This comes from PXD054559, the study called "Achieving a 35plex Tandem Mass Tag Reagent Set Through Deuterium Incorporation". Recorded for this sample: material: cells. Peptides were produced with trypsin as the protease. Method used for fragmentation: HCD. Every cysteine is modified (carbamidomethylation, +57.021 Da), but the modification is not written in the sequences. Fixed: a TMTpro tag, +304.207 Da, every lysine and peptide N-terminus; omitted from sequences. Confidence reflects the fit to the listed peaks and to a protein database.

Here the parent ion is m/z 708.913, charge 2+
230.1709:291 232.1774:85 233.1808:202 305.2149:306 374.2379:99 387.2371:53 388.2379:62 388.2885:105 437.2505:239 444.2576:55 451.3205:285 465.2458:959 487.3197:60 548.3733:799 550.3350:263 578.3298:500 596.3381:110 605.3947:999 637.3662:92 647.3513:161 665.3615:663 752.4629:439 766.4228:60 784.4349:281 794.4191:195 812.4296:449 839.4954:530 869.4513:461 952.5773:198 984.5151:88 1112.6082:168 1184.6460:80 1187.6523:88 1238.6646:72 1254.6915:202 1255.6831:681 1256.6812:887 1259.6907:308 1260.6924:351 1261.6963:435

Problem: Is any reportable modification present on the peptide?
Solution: No modifications to list.

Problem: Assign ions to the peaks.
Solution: y1 at 451.3205 | y2 at 548.3733 | y3 at 605.3947 | y4 at 752.4629 | y5 at 839.4954 | y6 at 952.5773 | b1 at 465.2458 | b2 at 578.3298 | b3 at 665.3615 | b4 at 812.4296 | b5 at 869.4513 | b3-H2O at 647.3513 | b4-H2O at 794.4191 | a1 at 437.2505 | a2 at 550.3350 | a3 at 637.3662 | a4 at 784.4349 | whole tag at 305.2149

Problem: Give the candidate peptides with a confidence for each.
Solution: CISFGPK
Estimated confidence: firm, 99%

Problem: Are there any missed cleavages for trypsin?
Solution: None were missed.

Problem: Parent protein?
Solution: Heat shock 70 kDa protein 4 (HSPA4, P34932), residues 38 to 44.

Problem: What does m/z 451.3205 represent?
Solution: That peak, m/z 451.3205, is y1: the last residue (K), charge 1+.

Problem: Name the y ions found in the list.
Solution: y1, y2, y3, y4, y5 and y6.